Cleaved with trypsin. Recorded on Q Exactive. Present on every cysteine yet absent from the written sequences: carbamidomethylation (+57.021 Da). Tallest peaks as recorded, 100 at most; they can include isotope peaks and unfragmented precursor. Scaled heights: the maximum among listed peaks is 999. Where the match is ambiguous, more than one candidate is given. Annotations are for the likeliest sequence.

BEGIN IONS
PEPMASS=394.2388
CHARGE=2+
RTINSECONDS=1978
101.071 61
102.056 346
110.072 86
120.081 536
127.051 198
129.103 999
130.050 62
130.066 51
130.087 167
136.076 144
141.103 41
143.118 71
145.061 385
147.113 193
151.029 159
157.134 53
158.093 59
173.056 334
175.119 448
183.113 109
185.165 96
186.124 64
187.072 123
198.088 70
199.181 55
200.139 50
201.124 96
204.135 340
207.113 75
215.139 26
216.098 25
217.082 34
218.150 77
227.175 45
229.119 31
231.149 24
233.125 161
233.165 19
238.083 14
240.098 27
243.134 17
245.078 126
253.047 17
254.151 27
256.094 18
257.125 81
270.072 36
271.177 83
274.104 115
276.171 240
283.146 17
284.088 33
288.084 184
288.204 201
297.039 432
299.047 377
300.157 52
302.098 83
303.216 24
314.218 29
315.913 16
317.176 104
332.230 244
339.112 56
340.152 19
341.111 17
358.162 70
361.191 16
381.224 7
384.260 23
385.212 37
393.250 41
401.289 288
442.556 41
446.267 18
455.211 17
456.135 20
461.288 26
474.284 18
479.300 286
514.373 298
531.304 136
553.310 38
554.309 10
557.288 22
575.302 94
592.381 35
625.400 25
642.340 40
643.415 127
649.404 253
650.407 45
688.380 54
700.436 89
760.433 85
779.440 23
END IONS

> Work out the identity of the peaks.
175.119 y1 +R | 288.204 y2 +L | 401.289 y3 +I | 514.373 y4 +I | 643.415 y5 +E | 700.436 y6 +G | 145.061 b2 +SG | 274.104 b3 +E | 158.093 y1-NH3 | 271.177 y2-NH3 | 384.260 y3-NH3 | 625.400 y5-H2O | 127.051 b2-H2O | 256.094 b3-H2O | 300.157 internal GEI | 102.056 immonium E

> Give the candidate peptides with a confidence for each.
1. SGEIILR (confident, 99%)

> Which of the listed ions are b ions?
b2 and b3.

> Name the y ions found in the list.
y1, y2, y3, y4, y5 and y6.

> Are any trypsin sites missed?
None present.

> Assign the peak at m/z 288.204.
The ion at m/z 288.204 is y2, corresponding to the last 2 residues (LR), charge 1+.